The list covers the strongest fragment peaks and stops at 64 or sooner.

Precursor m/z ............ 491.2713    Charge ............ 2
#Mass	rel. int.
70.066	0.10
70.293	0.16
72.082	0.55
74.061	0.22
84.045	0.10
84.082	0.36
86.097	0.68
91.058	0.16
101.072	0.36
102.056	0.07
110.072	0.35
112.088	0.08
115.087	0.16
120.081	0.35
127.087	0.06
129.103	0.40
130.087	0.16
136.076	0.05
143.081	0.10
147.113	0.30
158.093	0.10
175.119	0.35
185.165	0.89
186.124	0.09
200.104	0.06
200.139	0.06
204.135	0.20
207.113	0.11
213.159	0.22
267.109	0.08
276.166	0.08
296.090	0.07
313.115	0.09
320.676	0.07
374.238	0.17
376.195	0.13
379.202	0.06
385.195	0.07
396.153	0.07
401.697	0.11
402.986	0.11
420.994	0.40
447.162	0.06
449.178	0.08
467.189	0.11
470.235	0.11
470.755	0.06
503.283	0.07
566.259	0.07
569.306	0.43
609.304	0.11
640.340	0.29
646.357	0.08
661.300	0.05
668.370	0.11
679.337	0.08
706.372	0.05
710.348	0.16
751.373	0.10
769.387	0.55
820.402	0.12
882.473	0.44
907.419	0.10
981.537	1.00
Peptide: VIEHEAVGK (99%)
Theoretical neutral mass: 980.5291 Da | Bonds covered: 8 of 8 | Protein match: YbaK/prolyl-tRNA synthetase associated domain-containing protein (HWQ14_18530, A0A7H8UIU6) | Location: 27-35 | Taxon: Enterobacter cloacae
Peak identities: 72.082 imm(V), 84.045 imm(E-H2O), 84.082 imm(K-NH3), 86.097 imm(L/I), 102.056 imm(E), 110.072 imm(H), 129.103 y1-H2O, 130.087 y1-NH3, 147.113 y1, 185.165 a2, 186.124 y2-H2O, 204.135 y2, 213.159 b2, 267.109 internal EH, 320.676 y6++, 374.238 y4, 376.195 y7-H2O++, 385.195 y7++, 396.153 internal EHE, 467.189 internal EHEA, 503.283 y5, 640.340 y6, 679.337 b6, 751.373 y7-H2O, 769.387 y7, 882.473 y8, 981.537 parent

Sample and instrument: The sample was prepared from Enterobacter cloacae. Recorded for this sample: strain: ATCC 23355; material: cell lysate; extract: streptavidin enrichment of click-labelled proteins. Proteolytic enzyme: trypsin. Instrument | Q Exactive Plus. Fragments with a clear isotope pattern were recalculated as singly charged ions.